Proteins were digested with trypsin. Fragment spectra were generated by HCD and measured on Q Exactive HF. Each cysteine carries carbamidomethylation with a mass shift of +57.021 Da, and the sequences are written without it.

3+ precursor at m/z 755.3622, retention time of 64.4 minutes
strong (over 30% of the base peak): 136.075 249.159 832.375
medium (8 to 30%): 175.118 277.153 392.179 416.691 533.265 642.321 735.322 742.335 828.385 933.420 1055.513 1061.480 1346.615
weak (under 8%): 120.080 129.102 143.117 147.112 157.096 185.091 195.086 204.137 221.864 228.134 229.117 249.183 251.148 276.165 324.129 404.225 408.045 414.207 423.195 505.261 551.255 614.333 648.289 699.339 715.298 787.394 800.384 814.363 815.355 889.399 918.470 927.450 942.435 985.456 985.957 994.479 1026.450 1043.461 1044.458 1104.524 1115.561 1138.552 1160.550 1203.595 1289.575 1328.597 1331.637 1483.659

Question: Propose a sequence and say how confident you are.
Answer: YILDYLHGEVQTPSDEQTR
How sure: 0.99

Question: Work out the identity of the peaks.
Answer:
* 136.075 = imm. Y
* 157.096 = PS-CO internal
* 175.118 = y1
* 185.091 = PS internal
* 195.086 = HG internal
* 228.134 = VQ internal
* 229.117 = LD internal
* 249.159 = a2
* 251.148 = LH internal
* 276.165 = y2
* 277.153 = b2
* 324.129 = HGE internal
* 392.179 = LDY internal
* 404.225 = y3
* 416.691 = y7²⁺
* 423.195 = HGEV internal
* 505.261 = b4
* 533.265 = y4
* 648.289 = y5
* 735.322 = y6
* 742.335 = y13²⁺
* 800.384 = b14-NH3²⁺
* 814.363 = y7-H2O
* 815.355 = y7-NH3
* 832.375 = y7
* 918.470 = b7
* 933.420 = y8
* 985.456 = y17-H2O²⁺
* 985.957 = b17-H2O²⁺
* 994.479 = y17²⁺
* 1043.461 = y9-H2O
* 1044.458 = y9-NH3
* 1061.480 = y9
* 1104.524 = b9
* 1160.550 = y10
* 1203.595 = b10
* 1289.575 = y11
* 1328.597 = y12-H2O
* 1331.637 = b11
* 1346.615 = y12
* 1483.659 = y13

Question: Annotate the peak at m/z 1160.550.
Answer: Identity of m/z 1160.550: y10 - the last 10 residues (VQTPSDEQTR), charge 1+.